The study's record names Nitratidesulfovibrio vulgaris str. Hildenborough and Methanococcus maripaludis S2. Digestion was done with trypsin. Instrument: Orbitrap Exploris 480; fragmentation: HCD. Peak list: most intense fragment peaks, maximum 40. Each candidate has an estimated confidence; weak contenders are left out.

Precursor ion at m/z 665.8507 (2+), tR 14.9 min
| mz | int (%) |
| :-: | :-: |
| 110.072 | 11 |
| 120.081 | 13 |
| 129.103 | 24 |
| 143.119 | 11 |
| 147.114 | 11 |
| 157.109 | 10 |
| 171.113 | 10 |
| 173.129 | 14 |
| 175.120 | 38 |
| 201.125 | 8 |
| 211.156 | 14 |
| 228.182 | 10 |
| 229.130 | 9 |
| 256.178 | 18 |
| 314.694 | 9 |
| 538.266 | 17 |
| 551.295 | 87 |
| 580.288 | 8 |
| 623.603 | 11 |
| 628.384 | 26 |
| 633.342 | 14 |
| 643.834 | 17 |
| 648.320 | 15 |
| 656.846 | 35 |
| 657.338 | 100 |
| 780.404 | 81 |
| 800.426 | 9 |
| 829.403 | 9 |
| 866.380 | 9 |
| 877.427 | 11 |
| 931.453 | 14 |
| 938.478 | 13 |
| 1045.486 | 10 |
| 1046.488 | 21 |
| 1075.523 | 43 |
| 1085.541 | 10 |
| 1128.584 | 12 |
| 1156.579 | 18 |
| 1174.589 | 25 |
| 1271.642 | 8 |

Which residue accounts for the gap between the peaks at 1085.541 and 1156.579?
A gap of 71.038 fits alanine (A), residue mass 71.037.

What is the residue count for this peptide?
Number of residues: 13.

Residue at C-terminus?
R = arginine.

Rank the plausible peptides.
RVPTGPGDASFAR
Estimated confidence: 99%

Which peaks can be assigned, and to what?
657.338 = prec-NH3²⁺; 551.295 = y5; 780.404 = b8; 1075.523 = y11; 175.120 = y1; 656.846 = prec-H2O²⁺; 1174.589 = y12; 1156.579 = b12; 256.178 = b2; 538.266 = y11²⁺; 938.478 = b10; 120.081 = immonium F; 1128.584 = a12; 877.427 = y9; 1085.541 = b11; 228.182 = a2; 157.109 = y1-H2O; 229.130 = y2-NH3

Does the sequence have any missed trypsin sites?
Yes; the enzyme missed 1, after R1.

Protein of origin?
Tol-Pal system protein TolB (tolB, Q726K4, Nitratidesulfovibrio vulgaris), residues 424 to 436.

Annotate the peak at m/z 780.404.
Assignment for m/z 780.404: b8, i.e. the first 8 residues (RVPTGPGD), charge 1+.